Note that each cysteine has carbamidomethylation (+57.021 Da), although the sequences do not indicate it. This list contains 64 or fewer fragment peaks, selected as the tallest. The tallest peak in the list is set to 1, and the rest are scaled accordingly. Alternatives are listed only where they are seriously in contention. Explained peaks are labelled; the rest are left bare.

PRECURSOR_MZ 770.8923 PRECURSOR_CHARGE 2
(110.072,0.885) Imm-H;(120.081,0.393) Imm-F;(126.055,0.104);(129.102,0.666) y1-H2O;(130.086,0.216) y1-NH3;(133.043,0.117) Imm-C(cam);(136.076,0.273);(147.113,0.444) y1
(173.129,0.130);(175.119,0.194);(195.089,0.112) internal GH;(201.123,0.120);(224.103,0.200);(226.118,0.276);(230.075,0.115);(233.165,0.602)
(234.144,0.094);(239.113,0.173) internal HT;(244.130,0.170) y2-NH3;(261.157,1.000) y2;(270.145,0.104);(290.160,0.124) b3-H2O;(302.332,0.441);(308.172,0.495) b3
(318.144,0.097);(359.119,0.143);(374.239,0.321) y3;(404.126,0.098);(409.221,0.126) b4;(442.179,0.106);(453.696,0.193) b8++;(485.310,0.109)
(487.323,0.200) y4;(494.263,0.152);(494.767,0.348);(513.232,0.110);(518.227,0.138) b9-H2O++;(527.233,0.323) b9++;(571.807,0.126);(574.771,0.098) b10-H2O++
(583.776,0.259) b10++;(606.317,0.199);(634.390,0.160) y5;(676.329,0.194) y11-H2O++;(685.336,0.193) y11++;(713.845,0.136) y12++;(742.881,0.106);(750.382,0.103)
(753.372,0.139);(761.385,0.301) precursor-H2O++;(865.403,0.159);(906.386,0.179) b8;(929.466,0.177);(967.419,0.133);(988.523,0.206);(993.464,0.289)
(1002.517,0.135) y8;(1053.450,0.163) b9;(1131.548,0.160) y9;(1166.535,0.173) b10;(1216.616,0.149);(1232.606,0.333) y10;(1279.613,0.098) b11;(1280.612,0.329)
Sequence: LGHTECAHFLLNK picked at isotope +1 (prob. 0.90)
Mods: only the fixed ones | Molecular formula: C68H106N20O19S | Monoisotopic mass: 1538.7664 Da | Residues whose order the peaks leave open: C6-H8
Likely also present: IFSTVQDQQTM[Oxidation]VK (2+), giving y4 494.263, y6 750.382, y7 865.403, y8 993.464, y11 1280.612

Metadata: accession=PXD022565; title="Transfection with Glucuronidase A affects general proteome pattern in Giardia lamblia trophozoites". Derived from Giardia duodenalis assemblage B. Experimental condition: strain: WBC6; material: trophozoites; genotype: wild type (untransfected); medium: modified TYI-S-33. Protease: trypsin. Recorded with HCD fragmentation (instrument: Q Exactive HF).